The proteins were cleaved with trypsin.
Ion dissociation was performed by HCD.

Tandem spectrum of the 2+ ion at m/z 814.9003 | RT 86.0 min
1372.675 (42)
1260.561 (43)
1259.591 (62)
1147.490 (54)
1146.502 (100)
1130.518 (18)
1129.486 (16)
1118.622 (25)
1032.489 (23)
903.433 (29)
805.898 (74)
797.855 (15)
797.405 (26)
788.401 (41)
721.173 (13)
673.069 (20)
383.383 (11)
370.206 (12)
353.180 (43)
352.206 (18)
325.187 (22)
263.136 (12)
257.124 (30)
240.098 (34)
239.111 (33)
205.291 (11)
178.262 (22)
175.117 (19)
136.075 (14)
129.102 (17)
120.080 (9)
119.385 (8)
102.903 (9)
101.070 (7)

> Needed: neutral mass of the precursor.
With 1.00728 as the proton mass, (m/z − 1.00728) × 2 = 1627.786 Da.

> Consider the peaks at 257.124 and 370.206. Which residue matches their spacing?
They sit 113.082 apart, and that matches leucine or isoleucine (L/I) (residue mass 113.084).

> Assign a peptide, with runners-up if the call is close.
- QQIINEDYSSYLR [near certain, 99%]

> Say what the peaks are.
101.07 a1+, 136.08 imm(Y), 175.12 y1+, 239.11 b2-H2O+, 240.10 b2-NH3+, 257.12 b2+, 353.18 b3-NH3+, 370.21 b3+, 788.40 y6+, 805.90 parent-H2O++, 903.43 y7+, 1129.49 y9-NH3+, 1146.50 y9+, 1259.59 y10+, 1372.68 y11+

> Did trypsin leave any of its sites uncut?
No missed sites.

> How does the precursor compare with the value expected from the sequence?
That is an error of +1.1 ppm, since the calculated m/z is 814.8994.